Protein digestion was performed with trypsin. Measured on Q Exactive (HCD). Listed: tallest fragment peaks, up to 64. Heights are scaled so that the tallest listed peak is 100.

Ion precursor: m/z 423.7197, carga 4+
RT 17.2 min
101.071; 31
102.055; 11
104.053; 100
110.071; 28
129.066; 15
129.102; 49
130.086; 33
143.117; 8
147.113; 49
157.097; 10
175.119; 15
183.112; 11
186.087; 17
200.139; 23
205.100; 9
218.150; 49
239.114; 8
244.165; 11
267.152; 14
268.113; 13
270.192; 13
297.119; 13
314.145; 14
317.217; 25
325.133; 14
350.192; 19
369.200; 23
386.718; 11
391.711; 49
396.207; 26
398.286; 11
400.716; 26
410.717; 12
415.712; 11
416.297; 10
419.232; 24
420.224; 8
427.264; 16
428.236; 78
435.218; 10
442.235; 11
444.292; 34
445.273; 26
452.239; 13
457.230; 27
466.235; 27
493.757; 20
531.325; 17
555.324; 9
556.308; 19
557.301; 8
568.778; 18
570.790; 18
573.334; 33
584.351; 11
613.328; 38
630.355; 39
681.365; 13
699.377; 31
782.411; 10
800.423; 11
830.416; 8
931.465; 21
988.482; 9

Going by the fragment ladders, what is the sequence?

The precursor has m/z 423.7197 and charge 4+, which gives a neutral mass of 1690.850 Da.

We read the y series from the C-terminus, starting from water plus a proton (19.018):
y1 147.113: +128.095 = K
y2 218.150: +71.037 = A
y3 317.217: +99.067 = V
y4 445.273: +128.056 = Q
y5 573.334: +128.061 = Q
y6 630.355: +57.021 = G
End of the y ladder to MH+: 1061.50 = a stretch that the mass alone does not identify

b ions, from the N-terminus, starting at a proton (1.007):
b2 270.192: +269.185 = possibly L/I + R (order not shown)
b3 398.286: +128.094 = K
b(n) 584.351: +186.065 = possibly W, or A + D, or E + G (order not shown)
b(n) 699.377: +115.026 = D
b(n) 800.423: +101.046 = T
b(n) 931.465: +131.042 = M

The complement of y 630.355 lies 131.04 from b 931.465: M

So far the sequence reads <gap 269.185>K<gap 186.065>DTMMGQQVAK, with masses in place of the unread parts.

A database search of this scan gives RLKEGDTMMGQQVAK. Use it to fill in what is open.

RL accounts for the 269.185 gap (calc. 269.185).
EG accounts for the 186.065 gap (calc. 186.064).
Its calculated mass is 1690.849 Da, and the precursor gives 1690.850.

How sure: confident
Peak annotations:
Q immonium	101.07
E immonium	102.06
M immonium	104.05
y1-H2O	129.10
y1-NH3	130.09
y1	147.11
int. GQ	186.09
y2-H2O	200.14
y2	218.15
b2	270.19
int. GQQ	314.15
y3	317.22
b6^2	350.19
b7-H2O^2	391.71
b3	398.29
b7^2	400.72
y4-H2O	427.26
y4	445.27
b8-H2O^2	457.23
b8^2	466.24
y5-NH3	556.31
y5	573.33
b5	584.35
y6-NH3	613.33
y6	630.36
b6-H2O	681.37
b6	699.38
b7-H2O	782.41
b7	800.42
b8	931.47